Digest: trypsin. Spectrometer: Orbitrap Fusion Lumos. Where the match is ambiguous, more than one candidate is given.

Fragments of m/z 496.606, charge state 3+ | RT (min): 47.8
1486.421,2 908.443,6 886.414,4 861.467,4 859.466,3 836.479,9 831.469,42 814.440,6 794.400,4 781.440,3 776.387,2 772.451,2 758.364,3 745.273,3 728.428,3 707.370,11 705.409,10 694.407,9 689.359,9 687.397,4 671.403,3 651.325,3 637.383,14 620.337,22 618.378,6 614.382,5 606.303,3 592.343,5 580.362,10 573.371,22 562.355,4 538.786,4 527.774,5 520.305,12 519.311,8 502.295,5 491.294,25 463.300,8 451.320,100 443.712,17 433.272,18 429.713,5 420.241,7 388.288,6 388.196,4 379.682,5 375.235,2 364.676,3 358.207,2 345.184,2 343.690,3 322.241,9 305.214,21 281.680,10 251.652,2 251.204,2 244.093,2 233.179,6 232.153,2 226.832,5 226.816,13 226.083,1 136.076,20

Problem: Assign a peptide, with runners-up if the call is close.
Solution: (tmtpro)-WQ(deam)SSGGEK(tmtpro)
How sure: 99%
Alternative assignments: nothing close

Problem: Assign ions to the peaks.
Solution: 451.320: y1, 580.362: y2, 637.383: y3, 694.407: y4, 781.440: y5, 491.294: b1, 620.337: b2, 707.370: b3, 794.400: b4, 908.443: b6, 562.355: y2-H2O, 281.680: y2-H2O²⁺, 689.359: b3-H2O, 776.387: b4-H2O, 463.300: a1, 592.343: a2, 226.083: int GGE-H2O, 244.093: int GGE, 305.214: tag ion

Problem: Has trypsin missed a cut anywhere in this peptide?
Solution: Missed cleavages: none.

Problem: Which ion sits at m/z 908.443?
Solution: m/z 908.443 is due to b6, that is, the first 6 residues (WQSSGG), charge 1+.

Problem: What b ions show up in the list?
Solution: b1, b2, b3, b4 and b6.

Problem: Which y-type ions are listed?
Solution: y1, y2, y3, y4 and y5.